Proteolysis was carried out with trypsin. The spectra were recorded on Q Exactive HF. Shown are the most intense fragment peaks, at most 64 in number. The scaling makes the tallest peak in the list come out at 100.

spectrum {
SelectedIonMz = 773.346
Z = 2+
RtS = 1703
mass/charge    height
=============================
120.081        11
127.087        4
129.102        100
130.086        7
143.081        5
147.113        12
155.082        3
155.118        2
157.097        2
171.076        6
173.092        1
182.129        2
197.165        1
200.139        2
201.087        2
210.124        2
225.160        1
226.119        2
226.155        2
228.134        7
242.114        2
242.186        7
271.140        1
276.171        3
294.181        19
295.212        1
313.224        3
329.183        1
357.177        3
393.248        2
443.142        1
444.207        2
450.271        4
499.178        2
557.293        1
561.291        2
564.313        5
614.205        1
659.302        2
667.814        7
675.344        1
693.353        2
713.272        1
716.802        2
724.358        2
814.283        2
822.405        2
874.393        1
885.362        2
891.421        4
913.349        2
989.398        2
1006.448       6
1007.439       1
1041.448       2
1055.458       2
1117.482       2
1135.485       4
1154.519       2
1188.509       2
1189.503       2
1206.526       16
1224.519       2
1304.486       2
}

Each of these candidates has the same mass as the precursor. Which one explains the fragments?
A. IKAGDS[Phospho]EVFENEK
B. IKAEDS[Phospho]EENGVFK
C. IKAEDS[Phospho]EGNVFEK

B, peptide IKAEDS[Phospho]EENGVFK. In terms of matched b and y ions, the counts are 5 for A, 12 for B and 9 for C.

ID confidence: almost certain, 98%
Annotation: immonium F = 120.081; y1-H2O = 129.102; y1-NH3 = 130.086; y1 = 147.113; int GV = 157.097; int AE-CO = 173.092; int KA = 200.139; int AE = 201.087; b2-NH3 = 225.160; b2 = 242.186; int NGV = 271.140; y2-H2O = 276.171; y2 = 294.181; b3-H2O = 295.212; b3 = 313.224; int KAE = 329.183; y3 = 393.248; int KAED = 444.207; y4 = 450.271; b5 = 557.293; y5 = 564.313; y12-H3PO4^2 = 667.814; y6-H2O = 675.344; y6 = 693.353; y12^2 = 716.802; precursor-H3PO4^2 = 724.358; y7 = 822.405; y8-H3PO4 = 891.421; y8 = 989.398; y9-H3PO4 = 1006.448; b10-H3PO4 = 1055.458; y10-H3PO4 = 1135.485; y11-H3PO4 = 1206.526